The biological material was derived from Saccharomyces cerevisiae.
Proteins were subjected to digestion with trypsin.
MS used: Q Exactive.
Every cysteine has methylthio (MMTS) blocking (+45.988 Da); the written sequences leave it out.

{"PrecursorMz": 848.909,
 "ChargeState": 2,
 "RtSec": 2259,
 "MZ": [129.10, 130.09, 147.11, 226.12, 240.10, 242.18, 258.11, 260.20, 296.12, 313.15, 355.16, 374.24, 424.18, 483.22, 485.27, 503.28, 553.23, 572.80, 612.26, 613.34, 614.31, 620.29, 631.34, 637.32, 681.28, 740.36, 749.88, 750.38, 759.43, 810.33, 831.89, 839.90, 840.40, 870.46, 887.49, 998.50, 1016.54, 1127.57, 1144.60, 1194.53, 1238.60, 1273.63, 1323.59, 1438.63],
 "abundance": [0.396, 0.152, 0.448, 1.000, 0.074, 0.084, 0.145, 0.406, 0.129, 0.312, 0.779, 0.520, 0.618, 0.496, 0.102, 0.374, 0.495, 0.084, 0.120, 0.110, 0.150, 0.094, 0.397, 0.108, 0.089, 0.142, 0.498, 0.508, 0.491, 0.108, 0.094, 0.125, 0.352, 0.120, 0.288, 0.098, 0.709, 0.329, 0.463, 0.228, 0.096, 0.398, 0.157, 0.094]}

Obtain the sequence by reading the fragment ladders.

Precursor m/z 848.909, charge 2+, neutral mass 1695.803 Da.

y series from the C-terminal end, starting value H2O + H+ (19.018):
y1 147.11: +128.09 = K
y2 260.20: +113.09 = L/I
y3 374.24: +114.04 = N
y4 503.28: +129.04 = E
y5 631.34: +128.06 = Q
y6 759.43: +128.09 = K
y7 887.49: +128.06 = Q
y8 1016.54: +129.05 = E
y9 1144.60: +128.06 = Q
y10 1273.63: +129.03 = E
Remaining mass between the last y ion and MH+: 423.18 = a stretch that the mass alone does not identify

b ions: N-terminus first, starting mass one proton (1.007):
b(n) 296.12: +295.11 = a stretch that the mass alone does not identify
b(n) 424.18: +128.06 = Q
b(n) 553.23: +129.05 = E
b(n) 681.28: +128.05 = Q
b(n) 810.33: +129.05 = E
b(n) 1194.53: +384.20 = a stretch that the mass alone does not identify
b(n) 1323.59: +129.06 = E
Step from the last b ion to MH+ less water: 355.21 = a stretch that the mass alone does not identify

These singly charged ions give only part of the sequence: [295.11 Da]QEQEQKQENLK. L is written for L/I.

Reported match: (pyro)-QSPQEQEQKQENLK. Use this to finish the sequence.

295.11 = (pyro)-QSP (calculated 295.117)
Total: 1695.806 Da calculated, 1695.803 Da from the precursor.

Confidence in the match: very high, 99%
Annotation: 226.12 = int. PQ, 355.16 = int. PQE, 1016.54 = y(8), 424.18 = b(4), 374.24 = y(3), 750.38 = y(12)^2+ 13C, 749.88 = y(12)^2+, 483.22 = int. PQEQ, 553.23 = b(5), 759.43 = y(6), 1144.60 = y(9), 147.11 = y(1), 260.20 = y(2), 1273.63 = y(10), 631.34 = y(5), 129.10 = y(1)-18, 503.28 = y(4), 840.40 = prec-17^2+, 1127.57 = y(9)-17, 313.15 = int. SPQ, 887.49 = y(7), 1194.53 = b(10), 1323.59 = b(11), 130.09 = y(1)-17, 614.31 = y(5)-17, 258.11 = int. QE, 296.12 = b(3), 839.90 = prec-18^2+, 870.46 = y(7)-17, 612.26 = int. PQEQE, 613.34 = y(5)-18, 637.32 = y(10)^2+, 810.33 = b(7), 485.27 = y(4)-18, 681.28 = b(6), 572.80 = y(9)^2+, 242.18 = y(2)-18, 240.10 = int. QE-18